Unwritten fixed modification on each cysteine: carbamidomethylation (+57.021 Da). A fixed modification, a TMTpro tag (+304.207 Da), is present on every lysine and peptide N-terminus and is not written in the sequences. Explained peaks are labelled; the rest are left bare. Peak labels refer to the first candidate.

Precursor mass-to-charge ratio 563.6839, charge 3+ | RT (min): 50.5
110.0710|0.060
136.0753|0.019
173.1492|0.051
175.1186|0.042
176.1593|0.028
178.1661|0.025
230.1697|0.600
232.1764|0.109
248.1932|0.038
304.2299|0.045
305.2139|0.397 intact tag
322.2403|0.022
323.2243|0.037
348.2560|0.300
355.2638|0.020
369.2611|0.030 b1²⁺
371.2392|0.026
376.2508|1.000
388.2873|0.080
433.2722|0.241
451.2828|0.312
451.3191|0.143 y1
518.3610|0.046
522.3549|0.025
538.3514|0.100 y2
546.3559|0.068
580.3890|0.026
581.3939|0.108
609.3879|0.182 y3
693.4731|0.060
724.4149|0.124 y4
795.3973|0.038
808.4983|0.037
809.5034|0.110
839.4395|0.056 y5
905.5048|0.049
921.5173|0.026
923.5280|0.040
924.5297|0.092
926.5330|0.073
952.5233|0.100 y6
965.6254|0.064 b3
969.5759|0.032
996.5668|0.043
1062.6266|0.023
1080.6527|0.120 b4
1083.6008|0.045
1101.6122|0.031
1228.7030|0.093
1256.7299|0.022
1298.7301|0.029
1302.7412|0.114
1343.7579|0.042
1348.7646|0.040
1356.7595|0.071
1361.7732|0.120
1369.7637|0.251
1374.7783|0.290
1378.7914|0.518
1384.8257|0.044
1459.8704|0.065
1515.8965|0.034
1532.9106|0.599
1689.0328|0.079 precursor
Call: KLDDASK
Conf.: highly likely
Mods: only the fixed ones
Molecular formula: C56[13C]21H132N12[15N]6O22
Precursor error: +0.5 ppm
Explained intensity: 18%
Cleavages seen: 6 of 6
Source protein: Protein transport protein Sec31A (Sec31a, Q3UPL0)
Position in protein: 1152-1158
Protein's organism: Mus musculus
Precursor neutral mass: 1688.030 Da
Residues the ladder does not order: none

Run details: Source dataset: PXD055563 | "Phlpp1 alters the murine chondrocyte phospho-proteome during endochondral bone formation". Source species: Mus musculus. Sample details: material: chondrocytes; extract: total protein (unenriched); fraction: 10. The proteins underwent trypsin digestion. The peptides were measured on Orbitrap Fusion Lumos.